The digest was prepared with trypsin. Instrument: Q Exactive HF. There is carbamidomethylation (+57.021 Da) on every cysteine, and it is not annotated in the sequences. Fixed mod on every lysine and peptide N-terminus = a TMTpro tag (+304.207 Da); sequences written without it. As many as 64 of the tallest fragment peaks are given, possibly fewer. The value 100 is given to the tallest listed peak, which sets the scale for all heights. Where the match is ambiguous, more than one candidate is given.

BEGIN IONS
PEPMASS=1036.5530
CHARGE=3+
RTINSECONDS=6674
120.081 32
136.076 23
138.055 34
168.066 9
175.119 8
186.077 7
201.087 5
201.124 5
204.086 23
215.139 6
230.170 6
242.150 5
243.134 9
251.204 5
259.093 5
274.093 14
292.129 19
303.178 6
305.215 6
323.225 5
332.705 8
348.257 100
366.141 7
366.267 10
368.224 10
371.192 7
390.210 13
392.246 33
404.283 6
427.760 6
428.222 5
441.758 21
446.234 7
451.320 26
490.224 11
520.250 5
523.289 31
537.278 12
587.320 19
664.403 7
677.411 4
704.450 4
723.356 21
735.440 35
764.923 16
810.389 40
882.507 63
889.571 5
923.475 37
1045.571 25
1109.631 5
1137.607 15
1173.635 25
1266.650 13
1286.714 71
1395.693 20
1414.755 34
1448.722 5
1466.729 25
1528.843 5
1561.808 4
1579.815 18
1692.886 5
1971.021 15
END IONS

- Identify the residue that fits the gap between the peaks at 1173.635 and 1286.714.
  Spacing 113.079 -> leucine or isoleucine (L/I), residue mass 113.084.

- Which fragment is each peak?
  120.081 imm F | 136.076 imm Y | 175.119 y1 | 201.087 AE internal | 201.124 LS internal | 215.139 TI internal | 242.150 QL internal | 243.134 LE internal | 259.093 EE internal | 292.129 YQ internal | 303.178 y2 | 305.215 tag ion | 371.192 QLE internal | 390.210 y3 | 404.283 b1 | 520.250 y4-NH3 | 537.278 y4 | 664.403 b3 | 723.356 y5 | 735.440 b4 | 810.389 y6 | 882.507 b5 | 923.475 y7 | 1045.571 b6 | 1109.631 b7-CH4SO | 1137.607 y9 | 1173.635 b7 | 1266.650 y10 | 1286.714 b8 | 1395.693 y11 | 1448.722 y12-H2O | 1466.729 y12 | 1528.843 b10 | 1561.808 y13-H2O | 1579.815 y13 | 1692.886 y14

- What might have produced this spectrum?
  {"VLM(+15.99)AFYQLEILAEETILSWFSQR": "99%"}

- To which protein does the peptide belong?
  Translation initiation factor eIF2B subunit epsilon (Eif2b5, Q64350), residues 661 to 683.

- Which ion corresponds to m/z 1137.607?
  The ion y9 accounts for m/z 1137.607: the last 9 residues (TILSWFSQR), charge 1+.

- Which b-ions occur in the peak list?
  b1, b3, b4, b5, b6, b7, b8 and b10.

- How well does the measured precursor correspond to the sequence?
  A theoretical m/z of 1036.5531 puts the error at -0.1 ppm.